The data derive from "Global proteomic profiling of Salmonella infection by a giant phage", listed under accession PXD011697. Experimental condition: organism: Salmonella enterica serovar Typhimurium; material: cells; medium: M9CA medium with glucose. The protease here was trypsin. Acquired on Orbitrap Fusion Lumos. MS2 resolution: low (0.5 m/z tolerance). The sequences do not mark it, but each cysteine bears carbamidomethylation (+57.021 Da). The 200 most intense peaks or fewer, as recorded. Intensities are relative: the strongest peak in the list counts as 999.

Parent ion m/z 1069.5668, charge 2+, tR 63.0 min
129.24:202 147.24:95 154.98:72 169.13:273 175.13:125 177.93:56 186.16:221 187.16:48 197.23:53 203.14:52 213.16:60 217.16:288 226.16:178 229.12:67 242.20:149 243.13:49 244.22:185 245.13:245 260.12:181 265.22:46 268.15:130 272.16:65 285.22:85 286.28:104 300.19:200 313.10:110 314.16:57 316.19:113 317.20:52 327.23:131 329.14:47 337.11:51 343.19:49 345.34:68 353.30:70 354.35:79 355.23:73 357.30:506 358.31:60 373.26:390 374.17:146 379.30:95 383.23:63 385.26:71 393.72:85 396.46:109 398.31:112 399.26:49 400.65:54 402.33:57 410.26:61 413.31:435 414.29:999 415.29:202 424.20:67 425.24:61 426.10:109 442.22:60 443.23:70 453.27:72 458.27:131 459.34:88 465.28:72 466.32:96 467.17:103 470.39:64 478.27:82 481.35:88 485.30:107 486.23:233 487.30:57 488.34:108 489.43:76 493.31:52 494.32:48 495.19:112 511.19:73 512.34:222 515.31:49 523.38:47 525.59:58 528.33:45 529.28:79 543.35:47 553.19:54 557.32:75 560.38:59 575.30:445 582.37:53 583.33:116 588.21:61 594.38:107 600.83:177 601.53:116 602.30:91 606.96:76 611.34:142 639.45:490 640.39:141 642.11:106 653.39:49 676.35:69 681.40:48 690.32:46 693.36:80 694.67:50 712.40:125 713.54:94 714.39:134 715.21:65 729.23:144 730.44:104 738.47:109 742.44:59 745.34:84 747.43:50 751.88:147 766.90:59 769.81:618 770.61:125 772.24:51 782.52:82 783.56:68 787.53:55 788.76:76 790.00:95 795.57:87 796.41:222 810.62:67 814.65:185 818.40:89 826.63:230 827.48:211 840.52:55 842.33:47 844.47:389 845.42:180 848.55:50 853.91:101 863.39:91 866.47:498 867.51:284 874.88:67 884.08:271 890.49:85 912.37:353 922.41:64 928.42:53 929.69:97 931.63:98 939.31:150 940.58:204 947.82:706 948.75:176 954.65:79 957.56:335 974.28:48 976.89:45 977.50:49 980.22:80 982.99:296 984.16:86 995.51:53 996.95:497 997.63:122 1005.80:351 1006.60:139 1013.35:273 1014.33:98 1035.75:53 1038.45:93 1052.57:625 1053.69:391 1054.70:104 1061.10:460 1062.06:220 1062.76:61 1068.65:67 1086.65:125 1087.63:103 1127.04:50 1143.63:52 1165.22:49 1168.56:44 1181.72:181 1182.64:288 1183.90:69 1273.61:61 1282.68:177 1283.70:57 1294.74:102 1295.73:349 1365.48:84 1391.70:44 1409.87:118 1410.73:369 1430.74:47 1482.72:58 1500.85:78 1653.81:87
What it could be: {"IMAGLDKDIEGEARPQPGIK": "confident"}
Modified residues: none | Formula: C92H156N26O30S | Theoretical neutral mass: 2137.1201 Da | Explained intensity: 36% | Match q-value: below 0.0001 | Neutral mass: 2137.119 Da | Stretches of unproven order: I1-M2, P15-Q16, P17-G18
Explained peaks: 129.24 (y1-H2O); 147.24 (y1); 217.16 (a2); 242.20 (y2-H2O); 245.13 (b2); 260.12 (y2); 300.19 (y3-NH3); 316.19 (b3); 373.26 (b4); 414.29 (y4); 415.29 (y4 13C); 458.27 (a5); 486.23 (b5); 487.30 (b5 13C); 583.33 (b6-H2O); 639.45 (y6); 640.39 (y6 13C); 712.40 (b7-NH3); 769.81 (y14 2+); 795.57 (y7); 844.47 (b8); 845.42 (b8 13C); 848.55 (y8-H2O); 866.47 (y8); 867.51 (y8 13C); 912.37 (y17 2+); 940.58 (b9-NH3); 947.82 (y18 2+); 957.56 (b9); 995.51 (y9); 1052.57 (y10); 1053.69 (y10 13C); 1086.65 (b10); 1087.63 (b10 13C); 1143.63 (b11); 1181.72 (y11); 1294.74 (y12); 1391.70 (y13-H2O); 1409.87 (y13); 1482.72 (b14-NH3)